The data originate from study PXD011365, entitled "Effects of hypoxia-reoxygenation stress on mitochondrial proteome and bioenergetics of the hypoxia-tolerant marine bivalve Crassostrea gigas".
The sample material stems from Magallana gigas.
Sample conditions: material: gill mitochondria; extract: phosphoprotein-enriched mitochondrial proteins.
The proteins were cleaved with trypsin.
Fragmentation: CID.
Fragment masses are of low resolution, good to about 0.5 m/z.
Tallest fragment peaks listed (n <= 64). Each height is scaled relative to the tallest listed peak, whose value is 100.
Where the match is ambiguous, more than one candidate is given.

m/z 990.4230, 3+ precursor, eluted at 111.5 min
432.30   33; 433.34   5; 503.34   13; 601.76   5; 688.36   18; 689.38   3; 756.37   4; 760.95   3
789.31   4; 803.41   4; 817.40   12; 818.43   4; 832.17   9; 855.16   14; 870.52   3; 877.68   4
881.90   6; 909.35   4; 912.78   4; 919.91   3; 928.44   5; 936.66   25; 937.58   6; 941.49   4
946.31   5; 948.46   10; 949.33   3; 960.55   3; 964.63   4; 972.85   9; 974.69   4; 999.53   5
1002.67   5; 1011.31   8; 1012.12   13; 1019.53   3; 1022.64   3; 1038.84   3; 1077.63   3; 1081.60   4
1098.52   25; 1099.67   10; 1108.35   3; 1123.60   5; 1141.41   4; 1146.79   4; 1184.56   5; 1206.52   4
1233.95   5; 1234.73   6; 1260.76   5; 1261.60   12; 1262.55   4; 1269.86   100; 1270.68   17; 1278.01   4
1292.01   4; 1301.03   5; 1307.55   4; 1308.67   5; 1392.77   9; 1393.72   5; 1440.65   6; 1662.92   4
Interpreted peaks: 432.30 y3+ +PC[Carbamidomethyl]R, 503.34 y4+ +A, 688.36 y6+ +GQ, 817.40 y7+ +E, 948.46 y8+ +M, 1019.53 y9+ +A, 1307.55 y11+ +C[Carbamidomethyl]Q, 760.95 y13++ +NV, 789.31 y14++ +G, 855.16 y15++ +M, 936.66 y16++ +Y, 756.37 b8+, 870.52 b9+ +N, 999.53 b10+ +E, 1098.52 b11+ +V, 1261.60 b12+ +Y, 1392.77 b13+ +M, 1662.92 b16+ +GNV, 832.17 b16++, 1269.86 b24++, 1081.60 b11-NH3+, 433.34 y3+ 13C, 689.38 y6+ 13C, 818.43 y7+ 13C, 949.33 y8+ 13C, 1099.67 b11+ 13C, 1262.55 b12+ 13C, 1393.72 b13+ 13C
What it could be: {"AGIQGDDVNEVYMGNVC[Carbamidomethyl]QAMEGQAPC[Carbamidomethyl]R": "very high, 99%"}
Modifications: carbamidomethylation on C17 and carbamidomethylation on C26
Molecular formula: C119H189N37O44S4
Precursor mass error: -3.4 ppm
Measured neutral mass: 2968.247 Da